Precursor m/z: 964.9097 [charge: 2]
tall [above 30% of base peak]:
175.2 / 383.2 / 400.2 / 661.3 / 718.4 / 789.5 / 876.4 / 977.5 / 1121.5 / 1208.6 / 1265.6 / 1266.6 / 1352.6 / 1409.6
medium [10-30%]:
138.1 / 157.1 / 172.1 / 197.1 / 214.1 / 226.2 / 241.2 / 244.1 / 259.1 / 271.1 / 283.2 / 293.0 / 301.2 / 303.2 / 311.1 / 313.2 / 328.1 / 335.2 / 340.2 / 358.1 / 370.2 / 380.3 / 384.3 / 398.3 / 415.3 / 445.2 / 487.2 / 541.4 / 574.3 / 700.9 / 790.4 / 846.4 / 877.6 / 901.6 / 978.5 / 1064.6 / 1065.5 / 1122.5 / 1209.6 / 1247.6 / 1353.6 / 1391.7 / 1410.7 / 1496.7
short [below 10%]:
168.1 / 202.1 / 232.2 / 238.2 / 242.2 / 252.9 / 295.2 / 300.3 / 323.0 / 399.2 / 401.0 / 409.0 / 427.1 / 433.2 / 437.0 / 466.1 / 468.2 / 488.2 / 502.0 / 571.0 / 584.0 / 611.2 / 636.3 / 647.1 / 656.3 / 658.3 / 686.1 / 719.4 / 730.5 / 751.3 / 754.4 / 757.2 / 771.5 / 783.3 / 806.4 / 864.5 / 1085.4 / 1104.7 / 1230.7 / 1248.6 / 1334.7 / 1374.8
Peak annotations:
m/z 175.2: y1
m/z 303.2: y3
m/z 400.2: y4
m/z 487.2: y5
m/z 574.3: y6
m/z 661.3: y7
m/z 718.4: y8
m/z 789.5: y9
m/z 876.4: y10
m/z 977.5: y11
m/z 1064.6: y12
m/z 1121.5: y13
m/z 1208.6: y14
m/z 1265.6: y15
m/z 1352.6: y16
m/z 1409.6: y17
m/z 1496.7: y18
m/z 172.1: b2
m/z 259.1: b3
m/z 433.2: b5
m/z 157.1: y1-H2O
m/z 1247.6: y15-H2O
m/z 783.3: y19-H2O 2+
m/z 241.2: b3-H2O
m/z 328.1: b4-H2O
m/z 415.3: b5-H2O
m/z 636.3: a8
m/z 488.2: y5 13C
m/z 719.4: y8 13C
m/z 790.4: y9 13C
m/z 877.6: y10 13C
m/z 978.5: y11 13C
m/z 1065.5: y12 13C
m/z 1122.5: y13 13C
m/z 1209.6: y14 13C
m/z 1248.6: y15-H2O 13C
m/z 1266.6: y15 13C
m/z 1353.6: y16 13C
m/z 1410.7: y17 13C
Sequences that fit:
1. GNSSSSGSGSGSTSAGSSSPGAR	secure, 99%
Modified residues: none
Formula: C70H117N27O37
Monoisotopic mass: 1927.8104 Da
Precursor mass error: -2.9 ppm
Protein match: Aspartyl/asparaginyl beta-hydroxylase (ASPH, Q12797)
Location: 11-33
Neutral mass: 1927.805 Da

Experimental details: The sample derives from Homo sapiens. Protein cleavage by trypsin. Note that the data were acquired on Q Exactive HF with HCD fragmentation. Fragments were measured at unit resolution, so match them within 0.5 m/z.